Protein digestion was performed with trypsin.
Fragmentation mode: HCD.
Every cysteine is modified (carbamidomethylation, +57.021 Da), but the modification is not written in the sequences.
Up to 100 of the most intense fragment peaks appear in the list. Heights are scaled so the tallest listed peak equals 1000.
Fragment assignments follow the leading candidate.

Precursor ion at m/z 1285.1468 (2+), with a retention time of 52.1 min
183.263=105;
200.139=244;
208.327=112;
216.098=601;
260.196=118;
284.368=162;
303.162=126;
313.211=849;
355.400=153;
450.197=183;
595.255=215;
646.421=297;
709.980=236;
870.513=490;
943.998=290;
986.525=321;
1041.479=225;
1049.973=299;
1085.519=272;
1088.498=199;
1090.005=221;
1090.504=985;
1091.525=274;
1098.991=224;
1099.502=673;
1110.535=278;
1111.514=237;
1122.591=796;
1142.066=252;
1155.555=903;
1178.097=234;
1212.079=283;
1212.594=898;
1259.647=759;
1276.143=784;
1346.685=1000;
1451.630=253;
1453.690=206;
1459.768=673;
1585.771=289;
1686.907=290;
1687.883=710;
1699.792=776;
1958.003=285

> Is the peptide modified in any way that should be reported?
No, there is none to report.

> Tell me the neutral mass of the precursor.
Take the m/z, subtract 1.00728, multiply what remains by 2, and you get 2568.279 Da.

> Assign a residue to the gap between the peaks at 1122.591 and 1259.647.
With a residue mass of 137.059, histidine (H) matches the gap of 137.056.

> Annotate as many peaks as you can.
b2 216.10 | y2 260.20 | b4 450.20 | b5-H2O 595.26 | y6 646.42 | y8 870.51 | b20-H2O^2 1090.01 | b20-NH3^2 1090.50 | b20^2 1098.99 | b10 1110.54 | y10 1122.59 | b21^2 1155.56 | b22^2 1212.08 | y11 1259.65 | prec-H2O^2 1276.14 | y12 1346.69 | y13 1459.77 | y15 1686.91 | b15 1699.79

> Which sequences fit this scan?
SQYAYAAQNLLSHHDSHSSVILK
Reliability: firm, 99%

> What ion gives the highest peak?
m/z 1346.685 is due to y12, that is, the last 12 residues (SHHDSHSSVILK), charge 1+.

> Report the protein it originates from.
Cyclin-T1 (CCNT1, O60563), residues 416 to 438.